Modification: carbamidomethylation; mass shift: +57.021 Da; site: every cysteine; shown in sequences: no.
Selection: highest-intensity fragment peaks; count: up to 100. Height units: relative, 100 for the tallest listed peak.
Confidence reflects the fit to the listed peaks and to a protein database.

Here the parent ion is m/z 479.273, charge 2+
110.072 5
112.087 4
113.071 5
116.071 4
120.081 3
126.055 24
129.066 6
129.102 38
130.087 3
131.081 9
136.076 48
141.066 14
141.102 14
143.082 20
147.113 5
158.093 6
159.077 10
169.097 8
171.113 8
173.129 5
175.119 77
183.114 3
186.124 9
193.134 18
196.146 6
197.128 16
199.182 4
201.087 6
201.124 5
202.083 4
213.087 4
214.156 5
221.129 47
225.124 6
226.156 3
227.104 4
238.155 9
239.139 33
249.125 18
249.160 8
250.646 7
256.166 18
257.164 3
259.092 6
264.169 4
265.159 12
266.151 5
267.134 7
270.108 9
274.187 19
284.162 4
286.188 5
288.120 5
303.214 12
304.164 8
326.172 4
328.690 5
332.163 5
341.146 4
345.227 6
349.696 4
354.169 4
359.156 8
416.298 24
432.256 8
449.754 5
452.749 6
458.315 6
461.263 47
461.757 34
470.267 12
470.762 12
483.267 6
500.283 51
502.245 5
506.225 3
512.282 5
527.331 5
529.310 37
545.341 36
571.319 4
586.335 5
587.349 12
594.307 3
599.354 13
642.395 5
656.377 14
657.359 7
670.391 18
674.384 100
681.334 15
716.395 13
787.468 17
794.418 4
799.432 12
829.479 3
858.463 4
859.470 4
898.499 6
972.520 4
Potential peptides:
1. [Acetyl]-QLEEIKR - 0.80
Assignments:
- 674.384: y5
- 175.119: y1
- 545.341: y4
- 416.298: y3
- 143.082: a1
- 256.166: a2
- 787.468: y6
- 656.377: y5-H2O
- 470.267: prec-H2O 2+
- 303.214: y2
- 470.762: prec-NH3 2+
- 657.359: y5-NH3
- 267.134: b2-NH3
- 158.093: y1-NH3
- 328.690: y5-H2O 2+
- 266.151: b2-H2O
- 527.331: y4-H2O
- 286.188: y2-NH3
- 264.169: y4-H2O 2+
- 112.087: Imm-R-NH3
- 284.162: b2

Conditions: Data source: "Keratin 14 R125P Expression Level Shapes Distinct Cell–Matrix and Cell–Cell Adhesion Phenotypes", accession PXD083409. Source species: Homo sapiens. Digestion of the proteins employed trypsin. Mass spectrometer: Q Exactive HF.